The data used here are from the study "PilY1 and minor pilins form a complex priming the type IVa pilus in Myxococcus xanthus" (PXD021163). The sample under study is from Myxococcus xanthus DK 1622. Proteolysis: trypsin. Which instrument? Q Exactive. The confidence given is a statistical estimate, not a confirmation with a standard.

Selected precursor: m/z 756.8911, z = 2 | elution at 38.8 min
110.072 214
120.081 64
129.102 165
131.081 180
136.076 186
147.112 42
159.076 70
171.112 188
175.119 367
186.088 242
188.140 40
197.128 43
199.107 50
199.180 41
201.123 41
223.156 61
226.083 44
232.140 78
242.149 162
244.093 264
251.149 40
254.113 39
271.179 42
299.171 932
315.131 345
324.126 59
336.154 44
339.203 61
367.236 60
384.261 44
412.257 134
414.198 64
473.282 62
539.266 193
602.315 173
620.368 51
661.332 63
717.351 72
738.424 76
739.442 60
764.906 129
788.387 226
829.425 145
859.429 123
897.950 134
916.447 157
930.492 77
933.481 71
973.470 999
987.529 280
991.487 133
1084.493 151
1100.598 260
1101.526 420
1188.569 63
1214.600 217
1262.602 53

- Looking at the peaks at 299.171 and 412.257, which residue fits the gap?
  Taking the difference yields 113.086, in agreement with leucine or isoleucine (L/I), residue mass 113.084.

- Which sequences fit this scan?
  LGQLQGGAADELQGR
P(correct): 0.99

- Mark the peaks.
  171.112 b2; 175.119 y1; 186.088 int. GQ; 232.140 y2; 242.149 int. QL; 271.179 a3; 299.171 b3; 384.261 a4; 412.257 b4; 473.282 y4; 717.351 y6; 788.387 y7; 859.429 y8; 916.447 y9; 973.470 y10; 1084.493 y11-NH3; 1101.526 y11; 1214.600 y12
Probably co-isolated: NEAVLGPQATGTISR [z=2] - 244.093 b2; 315.131 b3; 414.198 b4; 930.492 y9; 1100.598 y11